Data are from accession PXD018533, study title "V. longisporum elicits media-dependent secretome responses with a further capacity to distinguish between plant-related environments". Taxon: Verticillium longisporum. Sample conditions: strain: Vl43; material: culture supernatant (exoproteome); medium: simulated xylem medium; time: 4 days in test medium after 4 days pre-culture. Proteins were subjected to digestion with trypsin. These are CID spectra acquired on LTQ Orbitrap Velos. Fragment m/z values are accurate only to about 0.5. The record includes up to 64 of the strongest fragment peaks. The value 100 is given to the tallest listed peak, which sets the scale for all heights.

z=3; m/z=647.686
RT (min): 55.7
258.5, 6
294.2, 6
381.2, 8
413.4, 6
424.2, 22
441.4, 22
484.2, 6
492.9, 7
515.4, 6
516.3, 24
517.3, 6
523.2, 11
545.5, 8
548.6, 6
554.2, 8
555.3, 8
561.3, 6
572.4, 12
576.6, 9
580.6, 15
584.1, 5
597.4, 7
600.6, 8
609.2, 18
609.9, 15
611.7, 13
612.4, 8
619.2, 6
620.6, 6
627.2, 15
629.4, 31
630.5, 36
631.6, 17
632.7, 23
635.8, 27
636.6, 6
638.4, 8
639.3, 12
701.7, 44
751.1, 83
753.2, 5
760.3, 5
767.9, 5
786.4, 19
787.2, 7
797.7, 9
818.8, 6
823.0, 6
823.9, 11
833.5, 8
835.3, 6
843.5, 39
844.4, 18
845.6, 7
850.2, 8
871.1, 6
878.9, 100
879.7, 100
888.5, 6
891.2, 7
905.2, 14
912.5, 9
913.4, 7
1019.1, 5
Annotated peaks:
| m/z | ion |
|---|---|
| 609.2 | y10(2+) |
| 701.7 | y12(2+) +LA |
| 751.1 | y13(2+) +V |
| 786.4 | y14(2+) +A |
| 843.5 | y15(2+) +N |
| 878.9 | y16(2+) +A |
| 441.4 | b5 |
| 424.2 | b5-NH3 |
Peptide: ALANAVLAYATHIDELQK
Confidence: 0.99
Not ruled out: -
Mods: none
Chemical formula: C87H141N23O27
Monoisotopic mass: 1940.0367 Da
Intensity explained: 34%
Backbone bonds with an ion: 6 of 17
Protein: nitric oxide dioxygenase (HYQ45_001753, A0A8I3AYI7)
Organism: Verticillium longisporum
Neutral mass: 1940.036 Da
Order not fixed by the main ion series: A1-L2, L7-A8, Y9-K18